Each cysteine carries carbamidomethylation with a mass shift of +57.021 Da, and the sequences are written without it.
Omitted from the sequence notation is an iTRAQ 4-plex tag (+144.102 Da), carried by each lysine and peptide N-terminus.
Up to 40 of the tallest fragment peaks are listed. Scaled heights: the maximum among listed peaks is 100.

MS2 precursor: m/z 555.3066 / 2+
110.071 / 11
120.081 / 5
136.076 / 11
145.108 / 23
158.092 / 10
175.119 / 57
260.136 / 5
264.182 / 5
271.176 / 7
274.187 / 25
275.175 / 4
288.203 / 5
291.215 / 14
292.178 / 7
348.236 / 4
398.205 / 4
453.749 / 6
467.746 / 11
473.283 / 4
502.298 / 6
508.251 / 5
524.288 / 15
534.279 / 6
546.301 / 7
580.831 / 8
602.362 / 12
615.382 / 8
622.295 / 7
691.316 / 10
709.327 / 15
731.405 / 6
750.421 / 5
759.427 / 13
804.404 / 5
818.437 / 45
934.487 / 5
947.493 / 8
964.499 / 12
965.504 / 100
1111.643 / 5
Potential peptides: {"FSENSLLR": 0.99}
Formula: C46[13C]3H80N13[15N]O15
Calculated monoisotopic mass: 1108.5999 Da
Matched intensity: 44%
Bonds covered: 7 of 7
Source protein: Dynein regulatory complex protein 10 (Iqcd, Q9D3V1)
Residues: 261-268
Taxon: Mus musculus
Neutral mass: 1108.599 Da
Peaks accounted for:
110.071 / 11 = unknown
120.081 / 5 = imm F
136.076 / 11 = unknown
145.108 / 23 = tag ion
158.092 / 10 = y1-NH3
175.119 / 57 = y1
260.136 / 5 = unknown
264.182 / 5 = a1
271.176 / 7 = y2-NH3
274.187 / 25 = unknown
275.175 / 4 = unknown
288.203 / 5 = y2
291.215 / 14 = unknown
292.178 / 7 = b1
348.236 / 4 = unknown
398.205 / 4 = unknown
453.749 / 6 = unknown
467.746 / 11 = unknown
473.283 / 4 = unknown
502.298 / 6 = unknown
508.251 / 5 = b3
524.288 / 15 = unknown
534.279 / 6 = unknown
546.301 / 7 = parent-H2O++
580.831 / 8 = unknown
602.362 / 12 = y5
615.382 / 8 = unknown
622.295 / 7 = b4
691.316 / 10 = b5-H2O
709.327 / 15 = b5
731.405 / 6 = y6
750.421 / 5 = unknown
759.427 / 13 = unknown
804.404 / 5 = b6-H2O
818.437 / 45 = y7
934.487 / 5 = unknown
947.493 / 8 = unknown
964.499 / 12 = unknown
965.504 / 100 = unknown
1111.643 / 5 = unknown

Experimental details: Taxon: Mus musculus. Sample conditions: material: sperm; itraq mix: Cmtm4 knockout and wild type. Cleavage enzyme: trypsin. The measurements were made on Q Exactive.